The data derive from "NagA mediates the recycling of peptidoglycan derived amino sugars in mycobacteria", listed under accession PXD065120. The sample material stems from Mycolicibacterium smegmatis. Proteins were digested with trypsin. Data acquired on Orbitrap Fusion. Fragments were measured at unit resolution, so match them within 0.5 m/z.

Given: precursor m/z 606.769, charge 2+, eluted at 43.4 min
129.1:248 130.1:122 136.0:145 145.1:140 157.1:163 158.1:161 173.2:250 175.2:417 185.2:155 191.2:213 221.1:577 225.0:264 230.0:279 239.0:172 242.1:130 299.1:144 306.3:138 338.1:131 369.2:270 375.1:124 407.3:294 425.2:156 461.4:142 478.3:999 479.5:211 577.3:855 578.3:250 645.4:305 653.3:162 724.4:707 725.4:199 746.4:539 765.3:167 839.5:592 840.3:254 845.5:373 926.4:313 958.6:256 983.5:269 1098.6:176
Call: GGDGSDFVATMR (prob. 99%)
Modifications: none; Formula: C49H77N15O19S; Intensity explained: 52%; Source protein: dTDP-4-dehydrorhamnose reductase (rmlD, A0QTF8); Residues whose order the peaks leave open: none
Ion assignments:
y4	478.3
y5	577.3
y6	724.4
y7	839.5
y1	175.2
y8	926.4
y3	407.3
b3	230.0
y9	983.5
y7 iso1	840.3
y5 iso1	578.3
y6 iso1	725.4
y10	1098.6
y1-H2O	157.1
y2	306.3